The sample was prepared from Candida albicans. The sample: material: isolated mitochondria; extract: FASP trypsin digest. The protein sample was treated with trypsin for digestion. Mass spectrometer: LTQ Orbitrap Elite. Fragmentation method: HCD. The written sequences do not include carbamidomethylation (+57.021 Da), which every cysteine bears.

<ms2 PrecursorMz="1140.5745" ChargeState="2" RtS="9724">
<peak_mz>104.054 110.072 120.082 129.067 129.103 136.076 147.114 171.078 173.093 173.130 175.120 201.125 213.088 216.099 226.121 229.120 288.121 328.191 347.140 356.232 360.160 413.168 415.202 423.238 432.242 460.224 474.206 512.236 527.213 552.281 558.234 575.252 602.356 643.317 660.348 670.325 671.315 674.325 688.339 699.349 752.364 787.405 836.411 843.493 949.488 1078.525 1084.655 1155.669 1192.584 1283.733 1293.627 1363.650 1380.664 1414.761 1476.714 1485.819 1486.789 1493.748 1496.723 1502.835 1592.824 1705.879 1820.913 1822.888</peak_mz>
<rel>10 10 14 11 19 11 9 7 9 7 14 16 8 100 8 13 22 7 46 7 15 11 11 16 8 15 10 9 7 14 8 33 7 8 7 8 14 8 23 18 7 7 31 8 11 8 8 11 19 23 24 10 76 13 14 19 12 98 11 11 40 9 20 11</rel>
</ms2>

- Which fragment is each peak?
  104.054 Imm-M; 110.072 Imm-H; 120.082 Imm-F; 173.130 internal LS-CO; 175.120 y1; 201.125 internal LS; 216.099 b2; 229.120 internal LD; 328.191 internal DLV; 347.140 b3; 360.160 internal MLD; 423.238 y3; 460.224 b4; 474.206 internal NMLD; 552.281 y4; 575.252 b5; 670.325 b6-H2O; 671.315 b6-NH3; 688.339 b6; 699.349 y5; 787.405 b7; 836.411 y6; 949.488 y7; 1078.525 y8; 1192.584 y9; 1293.627 y10; 1380.664 y11; 1476.714 y12-NH3; 1493.748 y12; 1592.824 y13; 1820.913 y15

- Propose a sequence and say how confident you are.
  TNMLDLVLSTNELHFETFR, 99%

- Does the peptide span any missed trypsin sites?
  Count: 0.

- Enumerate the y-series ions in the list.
  y1, y3, y4, y5, y6, y7, y8, y9, y10, y11, y12, y13 and y15.